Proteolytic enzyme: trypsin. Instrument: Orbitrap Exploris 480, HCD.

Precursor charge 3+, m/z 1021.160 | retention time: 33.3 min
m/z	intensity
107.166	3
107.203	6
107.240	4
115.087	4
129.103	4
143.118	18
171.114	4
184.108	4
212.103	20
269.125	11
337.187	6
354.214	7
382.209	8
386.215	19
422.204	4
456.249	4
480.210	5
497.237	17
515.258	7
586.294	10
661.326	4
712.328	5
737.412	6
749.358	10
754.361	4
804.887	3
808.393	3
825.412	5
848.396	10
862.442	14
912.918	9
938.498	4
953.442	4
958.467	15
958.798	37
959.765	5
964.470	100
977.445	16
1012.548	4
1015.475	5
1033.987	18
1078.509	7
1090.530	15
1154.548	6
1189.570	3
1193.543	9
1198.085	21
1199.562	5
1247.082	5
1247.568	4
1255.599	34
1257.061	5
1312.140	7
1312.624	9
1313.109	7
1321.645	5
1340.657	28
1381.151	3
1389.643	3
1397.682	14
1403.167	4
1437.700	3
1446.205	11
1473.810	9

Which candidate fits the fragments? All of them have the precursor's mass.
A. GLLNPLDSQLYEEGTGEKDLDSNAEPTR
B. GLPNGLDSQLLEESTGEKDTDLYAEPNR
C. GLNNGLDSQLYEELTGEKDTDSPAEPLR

B

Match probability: 99%
Identified fragments:
- 386.215: y3
- 515.258: y4
- 586.294: y5
- 749.358: y6
- 862.442: y7
- 1078.509: y9
- 1193.543: y10
- 1321.645: y11
- 661.326: y11^2+
- 804.887: y14^2+
- 848.396: y15^2+
- 912.918: y16^2+
- 977.445: y17^2+
- 1033.987: y18^2+
- 1090.530: y19^2+
- 1154.548: y20^2+
- 1198.085: y21^2+
- 1255.599: y22^2+
- 1312.140: y23^2+
- 1340.657: y24^2+
- 1397.682: y25^2+
- 1446.205: y26^2+
- 171.114: b2
- 382.209: b4
- 754.361: b8
- 1189.570: y21-17^2+
- 1247.082: y22-17^2+
- 422.204: b5-17
- 143.118: a2
- 354.214: a4
- 1015.475: precursor-17^3+
- 184.108: internal PN-28
- 212.103: internal PN
- 269.125: internal PNG
- 497.237: internal PNGLD